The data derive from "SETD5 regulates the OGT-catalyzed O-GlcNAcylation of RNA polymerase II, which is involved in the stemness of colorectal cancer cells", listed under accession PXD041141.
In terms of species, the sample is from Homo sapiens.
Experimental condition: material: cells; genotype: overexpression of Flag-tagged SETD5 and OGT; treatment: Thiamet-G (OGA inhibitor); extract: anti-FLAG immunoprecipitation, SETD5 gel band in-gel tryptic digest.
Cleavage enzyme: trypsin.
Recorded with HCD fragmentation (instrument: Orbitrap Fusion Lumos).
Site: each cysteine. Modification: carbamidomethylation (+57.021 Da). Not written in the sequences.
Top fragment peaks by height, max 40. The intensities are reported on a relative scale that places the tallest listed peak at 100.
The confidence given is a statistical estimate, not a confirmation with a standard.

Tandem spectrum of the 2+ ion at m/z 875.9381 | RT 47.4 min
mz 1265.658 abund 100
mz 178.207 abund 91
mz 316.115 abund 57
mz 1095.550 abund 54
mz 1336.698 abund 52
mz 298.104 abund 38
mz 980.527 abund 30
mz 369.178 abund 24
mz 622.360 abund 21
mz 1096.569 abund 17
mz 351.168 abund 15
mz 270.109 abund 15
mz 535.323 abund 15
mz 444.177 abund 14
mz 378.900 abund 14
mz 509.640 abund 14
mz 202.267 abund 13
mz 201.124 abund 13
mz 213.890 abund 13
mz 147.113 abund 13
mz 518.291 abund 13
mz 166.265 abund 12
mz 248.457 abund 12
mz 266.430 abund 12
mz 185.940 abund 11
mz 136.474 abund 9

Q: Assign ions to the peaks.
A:
  147.113 y1
  535.323 y4
  622.360 y5
  980.527 y8
  1095.550 y9
  1265.658 y11
  1336.698 y12
  316.115 b3
  518.291 y4-NH3
  298.104 b3-H2O
  201.124 IS internal

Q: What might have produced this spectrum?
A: EGEVAGLDMNISQFLK
How sure: almost certain

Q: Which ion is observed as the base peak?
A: m/z 1265.658 is assigned as y11, that is, the last 11 residues (GLDMNISQFLK), charge 1+.

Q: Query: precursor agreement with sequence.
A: From the calculated m/z, 875.9376, an error of +0.5 ppm follows.

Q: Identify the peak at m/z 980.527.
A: At m/z 980.527 the ion is y8, which denotes the last 8 residues (MNISQFLK), charge 1+.